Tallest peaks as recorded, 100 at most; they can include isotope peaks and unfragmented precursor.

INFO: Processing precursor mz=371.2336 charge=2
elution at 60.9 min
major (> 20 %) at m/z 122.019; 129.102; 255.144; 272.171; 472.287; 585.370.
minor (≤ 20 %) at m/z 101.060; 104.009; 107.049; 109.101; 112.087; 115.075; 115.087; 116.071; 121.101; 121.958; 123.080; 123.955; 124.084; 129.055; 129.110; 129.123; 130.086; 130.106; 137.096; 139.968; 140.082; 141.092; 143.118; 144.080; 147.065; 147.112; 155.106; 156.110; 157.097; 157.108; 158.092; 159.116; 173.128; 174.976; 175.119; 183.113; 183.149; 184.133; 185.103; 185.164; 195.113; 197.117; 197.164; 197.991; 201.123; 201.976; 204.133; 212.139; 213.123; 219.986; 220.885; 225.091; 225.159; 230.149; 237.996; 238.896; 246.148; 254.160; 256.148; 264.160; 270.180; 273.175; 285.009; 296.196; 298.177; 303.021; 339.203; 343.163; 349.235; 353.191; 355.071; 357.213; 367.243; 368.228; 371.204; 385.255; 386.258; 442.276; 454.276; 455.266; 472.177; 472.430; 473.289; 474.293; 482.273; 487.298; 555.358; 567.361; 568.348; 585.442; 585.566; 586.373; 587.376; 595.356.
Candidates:
1. GVISIPR (prob. 80%)
2. other (prob. 20%)
Observed mass: 740.453 Da
Fragment annotation: 175.119: y1 | 272.171: y2 | 385.255: y3 | 472.287: y4 | 585.370: y5 | 157.097: b2 | 270.180: b3 | 357.213: b4 | 157.108: y1-18 | 158.092: y1-17 | 254.160: y2-18 | 255.144: y2-17 | 367.243: y3-18 | 368.228: y3-17 | 454.276: y4-18 | 567.361: y5-18 | 568.348: y5-17 | 339.203: b4-18 | 129.102: a2 | 173.128: IS-28 internal | 183.113: IS-18 internal | 201.123: IS internal | 298.177: SIP internal | 112.087: imm(R-17) | 256.148: y2-17 isotope | 273.175: y2 isotope | 386.258: y3 isotope | 473.289: y4 isotope | 474.293: y4 2nd isotope | 586.373: y5 isotope | 587.376: y5 2nd isotope

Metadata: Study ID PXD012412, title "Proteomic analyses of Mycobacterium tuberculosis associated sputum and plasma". Species listed for the study: Mycobacterium tuberculosis and Homo sapiens. Sample details: material: blood plasma; extract: FASP tryptic digest. The enzyme used for digestion was trypsin. Acquired on Q Exactive with HCD.